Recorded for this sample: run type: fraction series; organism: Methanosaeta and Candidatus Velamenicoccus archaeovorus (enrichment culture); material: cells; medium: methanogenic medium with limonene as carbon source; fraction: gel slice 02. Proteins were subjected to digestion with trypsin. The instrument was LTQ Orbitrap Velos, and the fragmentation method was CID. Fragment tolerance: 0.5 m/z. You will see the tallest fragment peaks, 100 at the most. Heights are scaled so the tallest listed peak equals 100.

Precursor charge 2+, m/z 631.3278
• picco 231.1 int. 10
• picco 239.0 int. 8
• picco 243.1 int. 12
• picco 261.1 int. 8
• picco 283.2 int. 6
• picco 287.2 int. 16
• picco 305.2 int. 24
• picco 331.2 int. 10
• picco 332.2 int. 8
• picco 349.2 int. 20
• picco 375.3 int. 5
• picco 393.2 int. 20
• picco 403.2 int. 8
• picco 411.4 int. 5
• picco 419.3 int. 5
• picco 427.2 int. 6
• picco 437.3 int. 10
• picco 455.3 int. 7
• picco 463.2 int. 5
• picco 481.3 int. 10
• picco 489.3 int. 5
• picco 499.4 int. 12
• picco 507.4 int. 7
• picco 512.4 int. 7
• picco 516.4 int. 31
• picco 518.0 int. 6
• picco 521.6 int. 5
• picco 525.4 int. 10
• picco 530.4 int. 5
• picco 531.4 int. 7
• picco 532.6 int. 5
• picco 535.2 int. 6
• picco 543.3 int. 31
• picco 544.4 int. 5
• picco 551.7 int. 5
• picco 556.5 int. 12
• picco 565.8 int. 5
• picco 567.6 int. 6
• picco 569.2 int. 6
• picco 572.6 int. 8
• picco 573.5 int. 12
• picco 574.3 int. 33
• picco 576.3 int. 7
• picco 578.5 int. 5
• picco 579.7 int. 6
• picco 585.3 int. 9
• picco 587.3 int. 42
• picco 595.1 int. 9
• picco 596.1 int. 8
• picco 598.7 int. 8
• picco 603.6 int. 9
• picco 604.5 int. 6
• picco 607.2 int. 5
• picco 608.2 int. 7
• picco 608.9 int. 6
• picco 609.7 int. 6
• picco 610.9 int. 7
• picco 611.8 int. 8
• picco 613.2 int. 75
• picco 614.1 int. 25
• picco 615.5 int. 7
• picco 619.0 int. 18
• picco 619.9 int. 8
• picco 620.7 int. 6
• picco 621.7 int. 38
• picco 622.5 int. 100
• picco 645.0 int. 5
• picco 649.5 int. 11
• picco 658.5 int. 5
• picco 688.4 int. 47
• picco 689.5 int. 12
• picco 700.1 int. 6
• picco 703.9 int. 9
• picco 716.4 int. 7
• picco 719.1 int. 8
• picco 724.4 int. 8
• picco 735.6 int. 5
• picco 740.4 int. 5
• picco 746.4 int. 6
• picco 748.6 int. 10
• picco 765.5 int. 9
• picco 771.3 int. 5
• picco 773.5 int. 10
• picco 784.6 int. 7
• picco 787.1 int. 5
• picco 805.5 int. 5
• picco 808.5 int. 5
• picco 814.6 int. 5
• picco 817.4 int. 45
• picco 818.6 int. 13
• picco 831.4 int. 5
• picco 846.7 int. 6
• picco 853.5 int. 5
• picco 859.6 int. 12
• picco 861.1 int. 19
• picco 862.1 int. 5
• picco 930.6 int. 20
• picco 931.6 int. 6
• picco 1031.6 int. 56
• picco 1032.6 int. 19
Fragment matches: [(403.2, "y3 +VER"), (516.4, "y4 +L"), (688.4, "y6 +GD"), (817.4, "y7 +E"), (930.6, "y8 +L"), (1031.6, "y9 +T"), (231.1, "b2 +MV"), (332.2, "b3 +T"), (574.3, "b5 +LE"), (746.4, "b7 +GD"), (859.6, "b8 +L"), (287.2, "y2-NH3"), (499.4, "y4-NH3"), (427.2, "b4-H2O"), (622.5, "parent-H2O^2+"), (689.5, "y6 M+1"), (818.6, "y7 M+1"), (931.6, "y8 M+1"), (1032.6, "y9 M+1")]
Possible identities:
#1 MVTLEGDLVER (prob. 99%)
Explained intensity: 36%
Backbone bonds with an ion: 6 of 10
Measured neutral mass: 1260.641 Da